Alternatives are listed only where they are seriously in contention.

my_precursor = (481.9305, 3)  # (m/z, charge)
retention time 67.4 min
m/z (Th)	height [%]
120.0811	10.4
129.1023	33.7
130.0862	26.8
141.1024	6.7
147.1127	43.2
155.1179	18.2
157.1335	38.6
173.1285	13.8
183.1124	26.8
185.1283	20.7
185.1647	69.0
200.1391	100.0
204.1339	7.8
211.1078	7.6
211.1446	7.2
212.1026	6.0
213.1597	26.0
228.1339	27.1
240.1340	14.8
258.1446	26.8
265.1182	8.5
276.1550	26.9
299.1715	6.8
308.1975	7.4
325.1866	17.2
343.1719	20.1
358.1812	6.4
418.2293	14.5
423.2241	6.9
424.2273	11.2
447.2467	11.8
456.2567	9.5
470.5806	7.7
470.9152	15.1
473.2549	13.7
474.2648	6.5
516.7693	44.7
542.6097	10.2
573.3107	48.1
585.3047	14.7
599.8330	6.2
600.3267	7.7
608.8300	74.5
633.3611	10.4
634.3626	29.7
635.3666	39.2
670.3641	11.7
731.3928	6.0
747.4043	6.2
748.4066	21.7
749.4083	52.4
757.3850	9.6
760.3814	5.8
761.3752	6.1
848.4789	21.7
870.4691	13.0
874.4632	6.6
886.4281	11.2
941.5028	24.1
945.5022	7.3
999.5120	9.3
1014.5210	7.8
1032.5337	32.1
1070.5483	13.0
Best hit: NLALSALREAEEK
Conf.: 99%
Calculated monoisotopic mass: 1442.7729 Da; Cleavages seen: 8 of 12; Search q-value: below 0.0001; Source protein: Uncharacterized protein LOC113497512 (LOC113497512, A0A7E5VX29); Position in protein: 359-371
Fragment assignments: 200.1391 a(2), 608.8300 y(11)++, 573.3107 y(10)++, 516.7693 y(9)++, 147.1127 y(1), 157.1335 int. LA-CO, 129.1023 y(1)-H2O, 1032.5337 y(9), 228.1339 b(2), 276.1550 y(2), 130.0862 y(1)-NH3, 258.1446 y(2)-H2O, 185.1283 int. LA, 473.2549 y(8)++, 1014.5210 y(9)-H2O, 211.1078 b(2)-NH3, 945.5022 y(8), 299.1715 b(3), 874.4632 y(7), 761.3752 y(6)

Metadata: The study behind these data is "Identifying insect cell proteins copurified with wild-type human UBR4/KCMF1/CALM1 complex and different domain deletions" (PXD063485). The sample analysed here came from Trichoplusia ni. Recorded for this sample: strain: High Five cells; material: purified recombinant human UBR4/KCMF1/CALM1 complex with copurified insect proteins; extract: HisTrap affinity and size-exclusion purification. The proteins had been digested by trypsin. Acquired on Orbitrap Exploris 480 with HCD.